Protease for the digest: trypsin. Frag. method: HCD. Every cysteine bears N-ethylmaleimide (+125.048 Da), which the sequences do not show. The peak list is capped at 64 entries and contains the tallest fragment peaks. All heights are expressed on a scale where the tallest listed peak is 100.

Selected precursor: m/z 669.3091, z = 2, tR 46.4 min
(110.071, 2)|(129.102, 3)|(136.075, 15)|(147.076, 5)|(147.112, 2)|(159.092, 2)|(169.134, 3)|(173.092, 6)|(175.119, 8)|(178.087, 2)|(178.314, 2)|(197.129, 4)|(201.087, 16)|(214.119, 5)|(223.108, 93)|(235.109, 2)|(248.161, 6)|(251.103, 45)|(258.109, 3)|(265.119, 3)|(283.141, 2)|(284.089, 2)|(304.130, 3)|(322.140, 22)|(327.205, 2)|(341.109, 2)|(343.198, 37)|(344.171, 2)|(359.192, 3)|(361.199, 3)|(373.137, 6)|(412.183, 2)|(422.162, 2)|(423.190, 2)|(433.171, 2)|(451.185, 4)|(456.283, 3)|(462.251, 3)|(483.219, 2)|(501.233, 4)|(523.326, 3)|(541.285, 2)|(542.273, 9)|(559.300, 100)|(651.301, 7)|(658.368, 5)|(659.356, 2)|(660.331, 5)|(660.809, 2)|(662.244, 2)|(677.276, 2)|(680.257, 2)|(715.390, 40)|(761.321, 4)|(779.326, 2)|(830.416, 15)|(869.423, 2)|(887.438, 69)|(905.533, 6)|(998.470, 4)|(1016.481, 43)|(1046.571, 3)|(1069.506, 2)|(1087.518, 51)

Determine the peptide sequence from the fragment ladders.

Since the precursor at m/z 669.3091 has charge 2+, its neutral mass is 1336.604 Da.

We read the y series from the C-terminus, starting from water plus a proton (19.018):
y1 175.119: +156.101 = R
y2 361.199: +186.080 = W
y3 462.251: +101.052 = T
y4 559.300: +97.049 = P
y5 658.368: +99.068 = V
y6 715.390: +57.022 = G
y7 830.416: +115.026 = D
y8 887.438: +57.022 = G
y9 1016.481: +129.043 = E
y10 1087.518: +71.037 = A
Mass difference, last y ion to MH+: 250.09 = possibly S + Y (order not shown)

b ions, from the N-terminus, starting at a proton (1.007):
b2 251.103: +250.096 = possibly S + Y (order not shown)
b3 322.140: +71.037 = A
b4 451.185: +129.045 = E
b? 680.257: +229.072 = possibly D + N (order not shown)
b? 779.326: +99.069 = V

Sequence with mass gaps: <gap 250.096>AEGDGVPTWR.

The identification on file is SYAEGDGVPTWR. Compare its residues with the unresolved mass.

- SY: calculated 250.095, observed 250.096
Whole peptide: calculated 1336.605 Da, measured 1336.604.

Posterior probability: 99%
Peak annotations:
136.075 → imm. Y
159.092 → imm. W
169.134 → int VP-CO
173.092 → int AE-CO
175.119 → y1
197.129 → int VP
201.087 → int AE
223.108 → a2
235.109 → int YA
251.103 → b2
258.109 → int AEG
304.130 → b3-H2O
322.140 → b3
344.171 → y2-NH3
361.199 → y2
373.137 → int AEGD
423.190 → a4
433.171 → b4-H2O
451.185 → b4
462.251 → y3
541.285 → y4-H2O
542.273 → y4-NH3
559.300 → y4
658.368 → y5
662.244 → b7-H2O
680.257 → b7
715.390 → y6
779.326 → b8
830.416 → y7
869.423 → y8-H2O
887.438 → y8
998.470 → y9-H2O
1016.481 → y9
1069.506 → y10-H2O
1087.518 → y10